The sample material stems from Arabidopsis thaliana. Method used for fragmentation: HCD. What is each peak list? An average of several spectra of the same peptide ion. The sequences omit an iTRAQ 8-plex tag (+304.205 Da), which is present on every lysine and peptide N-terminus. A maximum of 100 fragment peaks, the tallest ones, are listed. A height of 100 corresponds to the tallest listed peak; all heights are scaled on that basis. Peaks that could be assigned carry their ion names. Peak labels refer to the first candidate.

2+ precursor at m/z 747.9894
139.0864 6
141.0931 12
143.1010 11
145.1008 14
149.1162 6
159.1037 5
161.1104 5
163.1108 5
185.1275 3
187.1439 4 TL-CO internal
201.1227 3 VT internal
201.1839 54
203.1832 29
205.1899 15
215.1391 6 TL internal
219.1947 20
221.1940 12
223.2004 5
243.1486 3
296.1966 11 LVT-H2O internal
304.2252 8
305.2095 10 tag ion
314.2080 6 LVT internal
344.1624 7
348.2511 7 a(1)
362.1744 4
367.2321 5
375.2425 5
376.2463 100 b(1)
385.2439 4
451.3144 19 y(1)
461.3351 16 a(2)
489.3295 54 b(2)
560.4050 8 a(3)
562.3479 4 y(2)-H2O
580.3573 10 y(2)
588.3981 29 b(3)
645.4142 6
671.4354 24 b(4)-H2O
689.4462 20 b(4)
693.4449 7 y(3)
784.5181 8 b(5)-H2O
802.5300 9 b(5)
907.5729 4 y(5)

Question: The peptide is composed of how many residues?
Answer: Residue count: 8.

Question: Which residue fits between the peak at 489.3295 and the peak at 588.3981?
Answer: The observed gap, 99.0686, agrees with the residue mass of valine (V), 99.0684.

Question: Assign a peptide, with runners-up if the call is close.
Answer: ALVTLIEK
Estimated probability: 0.99

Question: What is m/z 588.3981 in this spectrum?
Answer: For m/z 588.3981, the assignment is b(3): the first 3 residues (ALV), charge 1+.